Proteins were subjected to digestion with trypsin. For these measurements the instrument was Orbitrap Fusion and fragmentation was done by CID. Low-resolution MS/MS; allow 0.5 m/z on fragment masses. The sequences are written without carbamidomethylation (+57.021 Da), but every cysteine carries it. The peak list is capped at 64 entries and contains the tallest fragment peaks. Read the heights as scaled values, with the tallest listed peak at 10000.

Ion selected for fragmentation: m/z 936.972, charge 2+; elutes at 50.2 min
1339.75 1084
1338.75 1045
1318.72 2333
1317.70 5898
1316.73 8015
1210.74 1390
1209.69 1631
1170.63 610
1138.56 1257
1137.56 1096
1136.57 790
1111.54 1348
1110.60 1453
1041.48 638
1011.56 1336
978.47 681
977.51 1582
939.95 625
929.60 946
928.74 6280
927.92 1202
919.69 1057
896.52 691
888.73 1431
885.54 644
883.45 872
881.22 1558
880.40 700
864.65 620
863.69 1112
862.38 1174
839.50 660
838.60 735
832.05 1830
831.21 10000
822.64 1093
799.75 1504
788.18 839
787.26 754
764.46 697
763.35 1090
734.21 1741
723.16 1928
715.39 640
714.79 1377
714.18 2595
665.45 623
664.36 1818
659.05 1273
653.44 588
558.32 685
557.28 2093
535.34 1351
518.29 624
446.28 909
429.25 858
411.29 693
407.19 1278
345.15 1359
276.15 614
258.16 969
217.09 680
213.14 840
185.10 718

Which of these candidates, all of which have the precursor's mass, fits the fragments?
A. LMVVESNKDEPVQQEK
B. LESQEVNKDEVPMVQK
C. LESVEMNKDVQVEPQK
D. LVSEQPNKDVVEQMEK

D (LVSEQPNKDVVEQMEK).

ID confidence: secure
Assigned peaks: a2 = 185.10, b2 = 213.14, y2-H2O = 258.16, y2 = 276.15, y3 = 407.19, b4-H2O = 411.29, b4 = 429.25, y4-NH3 = 518.29, y4 = 535.34, b5 = 557.28, b5 13C = 558.32, y11++ = 659.05, y5 = 664.36, y5 13C = 665.45, y12++ = 723.16, y6 = 763.35, y6 13C = 764.46, y14++ = 831.21, y7 = 862.38, y15++ = 880.40, b8 = 896.52, prec-H2O++ = 927.92, y8 = 977.51, y8 13C = 978.47, b9 = 1011.56, b10 = 1110.60, b11 = 1209.69, b11 13C = 1210.74, y11 = 1316.73, y11 13C = 1317.70, b12 = 1338.75, b12 13C = 1339.75